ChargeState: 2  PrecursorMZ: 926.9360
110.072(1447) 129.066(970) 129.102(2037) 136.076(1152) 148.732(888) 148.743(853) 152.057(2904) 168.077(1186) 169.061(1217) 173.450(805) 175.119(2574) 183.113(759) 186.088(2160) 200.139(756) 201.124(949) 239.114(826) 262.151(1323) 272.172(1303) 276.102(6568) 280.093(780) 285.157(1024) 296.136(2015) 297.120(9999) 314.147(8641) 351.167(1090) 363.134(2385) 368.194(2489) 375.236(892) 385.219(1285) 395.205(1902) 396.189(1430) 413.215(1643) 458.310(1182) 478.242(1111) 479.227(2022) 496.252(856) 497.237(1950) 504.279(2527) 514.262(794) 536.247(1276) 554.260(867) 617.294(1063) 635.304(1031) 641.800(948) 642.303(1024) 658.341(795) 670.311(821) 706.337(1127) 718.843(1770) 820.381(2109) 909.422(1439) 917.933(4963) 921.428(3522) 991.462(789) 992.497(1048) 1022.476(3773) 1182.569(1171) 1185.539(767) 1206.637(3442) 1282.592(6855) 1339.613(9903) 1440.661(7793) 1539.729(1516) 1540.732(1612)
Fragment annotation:
175.119: y1
262.151: y2
375.236: y3
504.279: y4
706.337: y6
820.381: y7
921.428: y8
1022.476: y9
1185.539: y10
1282.592: y11
641.800: y11 2+
1339.613: y12
670.311: y12 2+
1440.661: y13
1539.729: y14
186.088: b2
314.147: b3
413.215: b4
514.262: b5
168.077: b2-H2O
169.061: b2-NH3
296.136: b3-H2O
297.120: b3-NH3
395.205: b4-H2O
396.189: b4-NH3
496.252: b5-H2O
497.237: b5-NH3
554.260: b6-NH3
385.219: a4
917.933: parent-H2O 2+
183.113: int VT-H2O
201.124: int VT
285.157: int GQV
136.076: imm(Y)
642.303: y11 2+ isotope
1540.732: y14 isotope
Best hit: QGQVTGPYTTNSDELSR
Match confidence: 0.99
Formula: C76H121N23O31
Error: -1.3 ppm
Matched intensity: 68%
Bonds covered: 14 of 16
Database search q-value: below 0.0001

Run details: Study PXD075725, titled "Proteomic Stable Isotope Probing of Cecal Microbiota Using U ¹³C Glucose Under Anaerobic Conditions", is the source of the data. The sample: organism: mouse cecal microbiota; treatment: 100% U-13C glucose labelling; medium: deoxygenated M9 medium with 0.3 g/L sodium thioglycolate; setting: anaerobic incubation. Peptides were generated by digestion with trypsin. Acquisition details: instrument Orbitrap Fusion Lumos, fragmentation HCD.